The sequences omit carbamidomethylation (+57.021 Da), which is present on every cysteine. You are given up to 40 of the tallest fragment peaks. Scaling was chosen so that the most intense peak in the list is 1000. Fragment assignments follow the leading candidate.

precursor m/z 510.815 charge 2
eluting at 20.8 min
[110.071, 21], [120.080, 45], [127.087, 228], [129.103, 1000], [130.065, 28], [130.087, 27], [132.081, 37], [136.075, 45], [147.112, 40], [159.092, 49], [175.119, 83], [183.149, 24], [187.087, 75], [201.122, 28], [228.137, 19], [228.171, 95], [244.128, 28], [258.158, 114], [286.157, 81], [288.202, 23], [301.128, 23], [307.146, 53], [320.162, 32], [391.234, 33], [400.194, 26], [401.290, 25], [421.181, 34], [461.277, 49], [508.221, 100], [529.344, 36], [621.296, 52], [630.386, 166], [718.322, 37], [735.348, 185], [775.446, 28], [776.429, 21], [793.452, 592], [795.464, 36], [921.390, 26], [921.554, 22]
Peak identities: {"y1+ +R": 175.119, "y2+ +L": 288.202, "y3+ +L": 401.290, "y4+ +Q": 529.344, "y5+ +T": 630.386, "y6+ +Y": 793.452, "y7+ +K": 921.554, "y7++": 461.277, "b2+ +VK": 228.171, "b3+ +Y": 391.234, "y6-H2O+": 775.446, "y6-NH3+": 776.429, "imm Y": 136.075}
Putative peptide: VKYTQLLR
Confidence in the match: 99%
Modifications: none
Formula: C47H81N13O12
Calculated monoisotopic mass: 1019.6128 Da
Share of listed intensity explained: 33%
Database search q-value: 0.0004
Measured neutral mass: 1019.615 Da

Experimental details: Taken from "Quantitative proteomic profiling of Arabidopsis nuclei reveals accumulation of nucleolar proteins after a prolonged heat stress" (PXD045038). The sample analysed here came from Arabidopsis thaliana. Experimental condition: strain: Col-0; material: seedling nuclei; time: 15-day-old seedlings; medium: MS medium with 1% sucrose; extract: nuclear protein extract. For digestion, trypsin was used. The data come from Q Exactive Plus.